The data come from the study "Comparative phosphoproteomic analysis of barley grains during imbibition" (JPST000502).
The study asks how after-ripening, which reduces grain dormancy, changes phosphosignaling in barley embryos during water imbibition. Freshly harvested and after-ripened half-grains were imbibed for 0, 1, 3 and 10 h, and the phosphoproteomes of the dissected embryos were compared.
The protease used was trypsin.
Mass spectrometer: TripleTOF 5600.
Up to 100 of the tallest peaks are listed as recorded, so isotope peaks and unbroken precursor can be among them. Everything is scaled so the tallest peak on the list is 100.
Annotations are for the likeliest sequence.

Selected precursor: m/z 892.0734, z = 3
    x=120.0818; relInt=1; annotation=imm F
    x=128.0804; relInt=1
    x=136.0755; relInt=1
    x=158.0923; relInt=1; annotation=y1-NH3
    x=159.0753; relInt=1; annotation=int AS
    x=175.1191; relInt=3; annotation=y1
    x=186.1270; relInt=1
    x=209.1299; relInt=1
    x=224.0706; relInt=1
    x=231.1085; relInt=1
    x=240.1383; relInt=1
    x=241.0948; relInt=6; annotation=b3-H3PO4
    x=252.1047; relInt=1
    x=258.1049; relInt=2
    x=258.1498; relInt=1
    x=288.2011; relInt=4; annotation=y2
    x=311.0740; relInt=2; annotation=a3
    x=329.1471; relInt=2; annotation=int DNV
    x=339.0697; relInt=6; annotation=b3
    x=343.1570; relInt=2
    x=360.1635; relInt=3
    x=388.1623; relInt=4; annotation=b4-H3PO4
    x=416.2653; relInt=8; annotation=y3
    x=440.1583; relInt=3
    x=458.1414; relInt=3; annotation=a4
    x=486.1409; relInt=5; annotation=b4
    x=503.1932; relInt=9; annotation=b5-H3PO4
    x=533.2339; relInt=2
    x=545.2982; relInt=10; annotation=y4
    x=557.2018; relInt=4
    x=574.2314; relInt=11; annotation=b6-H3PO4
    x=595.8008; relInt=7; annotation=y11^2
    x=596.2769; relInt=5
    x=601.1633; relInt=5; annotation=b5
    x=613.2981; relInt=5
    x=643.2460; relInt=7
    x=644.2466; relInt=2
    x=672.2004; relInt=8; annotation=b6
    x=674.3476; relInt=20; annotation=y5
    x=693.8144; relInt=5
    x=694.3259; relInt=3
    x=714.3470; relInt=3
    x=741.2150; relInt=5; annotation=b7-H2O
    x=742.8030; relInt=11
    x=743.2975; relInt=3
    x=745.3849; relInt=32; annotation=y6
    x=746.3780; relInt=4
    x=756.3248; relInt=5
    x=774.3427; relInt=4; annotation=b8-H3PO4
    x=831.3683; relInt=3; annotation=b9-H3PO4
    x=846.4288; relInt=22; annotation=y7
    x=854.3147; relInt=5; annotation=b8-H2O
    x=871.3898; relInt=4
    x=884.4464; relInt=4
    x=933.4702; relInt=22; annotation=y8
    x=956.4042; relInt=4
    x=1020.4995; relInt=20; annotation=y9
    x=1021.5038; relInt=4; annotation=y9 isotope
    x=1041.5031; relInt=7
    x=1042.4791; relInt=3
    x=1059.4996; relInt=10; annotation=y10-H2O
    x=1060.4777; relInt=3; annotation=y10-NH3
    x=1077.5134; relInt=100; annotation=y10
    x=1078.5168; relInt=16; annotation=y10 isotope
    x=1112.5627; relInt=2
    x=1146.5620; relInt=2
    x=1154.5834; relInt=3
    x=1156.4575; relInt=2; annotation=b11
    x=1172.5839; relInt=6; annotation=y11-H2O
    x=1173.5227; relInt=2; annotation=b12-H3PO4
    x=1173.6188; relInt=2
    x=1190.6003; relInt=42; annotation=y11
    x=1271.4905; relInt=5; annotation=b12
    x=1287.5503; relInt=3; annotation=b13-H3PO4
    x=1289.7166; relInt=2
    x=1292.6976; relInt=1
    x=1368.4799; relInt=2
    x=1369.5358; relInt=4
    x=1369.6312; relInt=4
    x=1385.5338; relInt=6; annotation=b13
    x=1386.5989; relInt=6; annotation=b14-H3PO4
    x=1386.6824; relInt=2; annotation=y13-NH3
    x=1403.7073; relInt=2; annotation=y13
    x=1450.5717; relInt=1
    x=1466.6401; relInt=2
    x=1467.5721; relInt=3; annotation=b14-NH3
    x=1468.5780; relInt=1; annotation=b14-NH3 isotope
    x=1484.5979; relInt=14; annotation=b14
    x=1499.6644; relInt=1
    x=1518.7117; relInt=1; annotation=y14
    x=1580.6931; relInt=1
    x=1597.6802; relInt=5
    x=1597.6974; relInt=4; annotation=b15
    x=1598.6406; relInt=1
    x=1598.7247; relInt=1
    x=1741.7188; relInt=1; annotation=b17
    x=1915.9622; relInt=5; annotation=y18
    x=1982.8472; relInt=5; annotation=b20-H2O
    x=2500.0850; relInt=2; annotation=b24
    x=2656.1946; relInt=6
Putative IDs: {"S(ph)GNFDASLGNLDNVIGSSTAEEQLR": 0.99}
Mods: phosphorylation on S1
Molecular formula: C107H173N32O46P
Calculated mass: 2673.1919 Da
Error: +2.4 ppm
Share of listed intensity explained: 77%
Bonds covered: 19 of 24
Precursor neutral mass: 2673.198 Da
Residues whose order the peaks leave open: S1-N3, L8-L11